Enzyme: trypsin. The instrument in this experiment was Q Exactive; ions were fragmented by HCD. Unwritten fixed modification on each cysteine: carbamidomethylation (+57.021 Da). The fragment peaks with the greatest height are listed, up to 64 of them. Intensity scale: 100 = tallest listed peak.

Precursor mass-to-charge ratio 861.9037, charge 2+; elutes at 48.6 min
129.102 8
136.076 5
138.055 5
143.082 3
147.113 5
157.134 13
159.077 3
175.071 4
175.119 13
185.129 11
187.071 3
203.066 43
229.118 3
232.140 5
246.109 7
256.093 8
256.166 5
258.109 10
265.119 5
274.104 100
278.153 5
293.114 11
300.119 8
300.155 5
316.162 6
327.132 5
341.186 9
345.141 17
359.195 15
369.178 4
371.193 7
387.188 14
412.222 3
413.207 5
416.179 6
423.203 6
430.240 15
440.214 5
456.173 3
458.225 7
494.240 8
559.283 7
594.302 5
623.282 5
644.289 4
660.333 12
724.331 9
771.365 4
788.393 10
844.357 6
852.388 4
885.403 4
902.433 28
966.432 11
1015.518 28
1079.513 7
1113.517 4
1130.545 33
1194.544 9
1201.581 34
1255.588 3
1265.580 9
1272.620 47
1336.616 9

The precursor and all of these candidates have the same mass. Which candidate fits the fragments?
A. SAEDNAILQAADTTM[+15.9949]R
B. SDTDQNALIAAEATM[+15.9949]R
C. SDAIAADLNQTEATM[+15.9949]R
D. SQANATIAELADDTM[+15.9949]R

C.

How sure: very strong, 99%
Peak annotations: 175.119 is y1 +R, 423.203 is y3 +TM[+15.9949], 494.240 is y4 +A, 623.282 is y5 +E, 724.331 is y6 +T, 852.388 is y7 +Q, 966.432 is y8 +N, 1079.513 is y9 +L, 1194.544 is y10 +D, 1265.580 is y11 +A, 1336.616 is y12 +A, 203.066 is b2 +SD, 274.104 is b3 +A, 387.188 is b4 +I, 458.225 is b5 +A, 644.289 is b7 +AD, 430.240 is y4-CH4SO, 559.283 is y5-CH4SO, 660.333 is y6-CH4SO, 788.393 is y7-CH4SO, 902.433 is y8-CH4SO, 1015.518 is y9-CH4SO, 1130.545 is y10-CH4SO, 1201.581 is y11-CH4SO, 1272.620 is y12-CH4SO, 256.093 is b3-H2O, 369.178 is b4-H2O, 440.214 is b5-H2O, 175.071 is a2, 246.109 is a3, 359.195 is a4, 256.166 is int(AIA), 258.109 is int(AAD), 300.155 is int(DAI), 371.193 is int(DAIA)